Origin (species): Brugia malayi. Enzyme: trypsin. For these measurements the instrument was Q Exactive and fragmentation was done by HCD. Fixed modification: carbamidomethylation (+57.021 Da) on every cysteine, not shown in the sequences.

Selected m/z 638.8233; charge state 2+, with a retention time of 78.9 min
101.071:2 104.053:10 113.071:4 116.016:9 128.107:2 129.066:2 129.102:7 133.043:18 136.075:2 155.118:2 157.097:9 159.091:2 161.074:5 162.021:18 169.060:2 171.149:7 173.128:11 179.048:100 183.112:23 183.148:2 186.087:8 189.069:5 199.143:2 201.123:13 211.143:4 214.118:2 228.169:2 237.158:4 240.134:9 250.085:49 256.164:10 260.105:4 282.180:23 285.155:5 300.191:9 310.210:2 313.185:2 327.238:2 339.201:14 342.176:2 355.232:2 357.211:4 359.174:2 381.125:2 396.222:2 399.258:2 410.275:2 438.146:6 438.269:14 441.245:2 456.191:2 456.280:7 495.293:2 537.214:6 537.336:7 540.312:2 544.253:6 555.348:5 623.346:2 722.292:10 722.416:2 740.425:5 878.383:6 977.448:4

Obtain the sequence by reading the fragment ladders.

In neutral form, the 2+ precursor at m/z 638.8233 has a mass of 1275.632 Da.

The y-ion series, read from the C-terminus, with a start of 19.018 (water plus a proton):
y1 179.048: +160.030 = C(+57.02)
y2 250.085: +71.037 = A
y3 381.125: +131.040 = M
y4 438.146: +57.021 = G
y5 537.214: +99.068 = V
y7 722.292: +185.078 = a gap that may be A + N, or G + Q (this step gives no order)
y? 878.383: +156.091 = a gap that may be R, or G + V (this step gives no order)
y? 977.448: +99.065 = V
From the last y ion up to MH+: 299.19 = a stretch of undetermined residues

b ions read from the N-terminal end; the starting point is a proton (1.007):
b2 201.123: +200.116 = a gap that may be L/I + S, or T + V (this step gives no order)
b3 300.191: +99.068 = V
b4 399.258: +99.067 = V
b5 456.280: +57.022 = G
b6 555.348: +99.068 = V
b8 740.425: +185.077 = a gap that may be A + N, or G + Q (this step gives no order)

Reading, N- to C-terminus: [200.116 Da]VVGV[185.077 Da]VGMAC (unresolved stretches are given as masses).

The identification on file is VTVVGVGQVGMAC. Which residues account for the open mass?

VT weighs 200.116, for the gap of 200.116.
GQ weighs 185.080, for the gap of 185.077.
Peptide mass: 1275.632 Da (calculated).

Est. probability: 0.99
Assignments:
immonium Q: 101.071
immonium M: 104.053
internal VG-CO: 129.102
immonium C(cam): 133.043
internal VG: 157.097
internal GM-CO: 161.074
internal VV-CO: 171.149
a2+: 173.128
y1+: 179.048
b2-H2O+: 183.112
internal GQ: 186.087
internal GM: 189.069
internal VV: 199.143
b2+: 201.123
internal GVG: 214.118
y2+: 250.085
internal VVG: 256.164
internal GMA: 260.105
b3-H2O+: 282.180
internal VGQ: 285.155
b3+: 300.191
internal VGVG: 313.185
internal GVGQ: 342.176
internal VVGV: 355.232
internal TVVG: 357.211
internal VGMA: 359.174
y3+: 381.125
b4+: 399.258
y4+: 438.146
b5-H2O+: 438.269
b5+: 456.280
y5+: 537.214
b6-H2O+: 537.336
b6+: 555.348
y7+: 722.292
b8-H2O+: 722.416
b8+: 740.425
y9+: 878.383
y10+: 977.448